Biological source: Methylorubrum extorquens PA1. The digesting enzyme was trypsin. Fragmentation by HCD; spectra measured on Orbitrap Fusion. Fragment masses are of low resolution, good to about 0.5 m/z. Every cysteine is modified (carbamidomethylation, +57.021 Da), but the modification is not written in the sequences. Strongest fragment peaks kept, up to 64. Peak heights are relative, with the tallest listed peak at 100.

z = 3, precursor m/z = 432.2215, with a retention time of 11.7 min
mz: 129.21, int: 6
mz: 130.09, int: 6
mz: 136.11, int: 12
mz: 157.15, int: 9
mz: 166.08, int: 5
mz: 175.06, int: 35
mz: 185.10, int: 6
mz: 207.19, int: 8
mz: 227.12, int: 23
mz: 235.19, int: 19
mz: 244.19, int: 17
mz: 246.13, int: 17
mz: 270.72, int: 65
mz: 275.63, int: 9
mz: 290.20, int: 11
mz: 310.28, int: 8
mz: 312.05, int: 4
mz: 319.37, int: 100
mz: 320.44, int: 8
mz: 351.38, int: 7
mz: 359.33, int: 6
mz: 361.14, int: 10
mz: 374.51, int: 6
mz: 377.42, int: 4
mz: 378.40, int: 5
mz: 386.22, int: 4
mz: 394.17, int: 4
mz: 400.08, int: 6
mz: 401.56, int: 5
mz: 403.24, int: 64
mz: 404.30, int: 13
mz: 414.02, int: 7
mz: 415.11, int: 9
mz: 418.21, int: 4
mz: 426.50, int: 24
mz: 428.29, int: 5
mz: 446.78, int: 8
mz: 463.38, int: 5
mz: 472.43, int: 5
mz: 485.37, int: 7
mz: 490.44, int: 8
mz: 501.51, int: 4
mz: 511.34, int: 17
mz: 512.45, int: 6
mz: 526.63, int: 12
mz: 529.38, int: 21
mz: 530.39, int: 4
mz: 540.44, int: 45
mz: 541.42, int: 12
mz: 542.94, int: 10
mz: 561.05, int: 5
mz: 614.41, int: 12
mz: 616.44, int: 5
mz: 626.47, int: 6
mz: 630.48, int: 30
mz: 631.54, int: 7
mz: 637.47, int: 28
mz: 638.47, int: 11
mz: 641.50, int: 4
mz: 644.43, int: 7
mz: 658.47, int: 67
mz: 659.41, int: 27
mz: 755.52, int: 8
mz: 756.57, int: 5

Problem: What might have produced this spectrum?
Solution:
  SRPSTEPHLDR: high, 99%

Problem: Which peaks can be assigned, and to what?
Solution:
| m/z | ion |
|---|---|
| 157.15 | y1-H2O |
| 175.06 | y1 |
| 227.12 | b2-NH3 |
| 244.19 | b2 |
| 270.72 | y4^2+ |
| 290.20 | y2 |
| 319.37 | y5^2+ |
| 378.40 | b7^2+ |
| 403.24 | y3 |
| 404.30 | y3 isotope |
| 426.50 | p-H2O^3+ |
| 428.29 | b4 |
| 446.78 | b8^2+ |
| 511.34 | b5-H2O |
| 512.45 | b5-H2O isotope |
| 526.63 | y9^2+ |
| 529.38 | b5 |
| 530.39 | b5 isotope |
| 540.44 | y4 |
| 541.42 | y4 isotope |
| 561.05 | b10^2+ |
| 637.47 | y5 |
| 638.47 | y5 isotope |
| 658.47 | b6 |
| 659.41 | b6 isotope |
| 755.52 | b7 |
| 756.57 | b7 isotope |

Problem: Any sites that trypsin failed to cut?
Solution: Count: 0.

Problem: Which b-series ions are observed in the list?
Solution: b2, b4, b5, b6, b7, b8 and b10.

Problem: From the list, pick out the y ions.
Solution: y1, y2, y3, y4, y5 and y9.

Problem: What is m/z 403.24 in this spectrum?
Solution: m/z 403.24 is y3: the last 3 residues (LDR), charge 1+.